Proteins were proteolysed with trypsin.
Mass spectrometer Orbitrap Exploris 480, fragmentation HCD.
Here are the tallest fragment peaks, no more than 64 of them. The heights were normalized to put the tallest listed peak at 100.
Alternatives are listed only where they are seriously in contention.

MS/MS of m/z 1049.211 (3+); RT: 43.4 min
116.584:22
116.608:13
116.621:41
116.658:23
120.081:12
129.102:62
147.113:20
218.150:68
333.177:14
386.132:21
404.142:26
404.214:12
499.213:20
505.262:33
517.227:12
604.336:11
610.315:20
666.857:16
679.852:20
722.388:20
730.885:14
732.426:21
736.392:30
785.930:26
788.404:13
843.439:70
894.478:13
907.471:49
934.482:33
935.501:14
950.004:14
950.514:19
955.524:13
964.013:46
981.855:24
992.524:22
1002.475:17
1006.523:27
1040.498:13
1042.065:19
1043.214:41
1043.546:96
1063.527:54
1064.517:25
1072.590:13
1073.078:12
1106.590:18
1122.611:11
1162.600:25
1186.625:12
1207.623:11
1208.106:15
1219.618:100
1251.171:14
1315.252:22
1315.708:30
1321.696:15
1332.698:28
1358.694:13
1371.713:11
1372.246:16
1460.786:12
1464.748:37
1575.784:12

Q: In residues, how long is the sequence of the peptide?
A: A total of 29 residues.

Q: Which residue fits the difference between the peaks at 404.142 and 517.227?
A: The step is 113.085; leucine or isoleucine (L/I) has residue mass 113.084 and matches it.

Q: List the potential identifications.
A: SDNSIEEKVRSIIVDQLGVESDKVTADAK (99%)

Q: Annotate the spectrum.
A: [(1219.618, "y12"), (1043.546, "p-NH3^3"), (843.439, "b15^2"), (218.150, "y2"), (129.102, "y1-H2O"), (1063.527, "y10"), (907.471, "b16^2"), (964.013, "b17^2"), (1043.214, "p-H2O^3"), (1464.748, "b27^2"), (934.482, "y9"), (505.262, "y5"), (736.392, "b13^2"), (1332.698, "y13"), (404.142, "b4"), (785.930, "b14^2"), (1162.600, "y11"), (992.524, "b18^2"), (386.132, "b4-H2O"), (732.426, "y7"), (610.315, "y12^2"), (679.852, "b12^2"), (499.213, "b5-H2O"), (147.113, "y1"), (1042.065, "b19^2"), (1106.590, "b20^2"), (1002.475, "b9"), (666.857, "y13^2"), (333.177, "y3"), (730.885, "y14^2"), (1358.694, "b12"), (788.404, "y15^2"), (1072.590, "y20^2"), (894.478, "y17^2"), (404.214, "y4"), (1575.784, "y15"), (517.227, "b5"), (1207.623, "b22^2"), (604.336, "y6"), (1371.713, "b25^2")]

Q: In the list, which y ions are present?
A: y1, y2, y3, y4, y5, y6, y7, y9, y10, y11, y12, y13, y14, y15, y17 and y20.

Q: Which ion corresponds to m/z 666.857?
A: m/z 666.857, ion y13^2, the last 13 residues (LGVESDKVTADAK), charge 2+.

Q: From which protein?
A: Acyl carrier protein (acpP, B2UQS2), residues 2 to 30.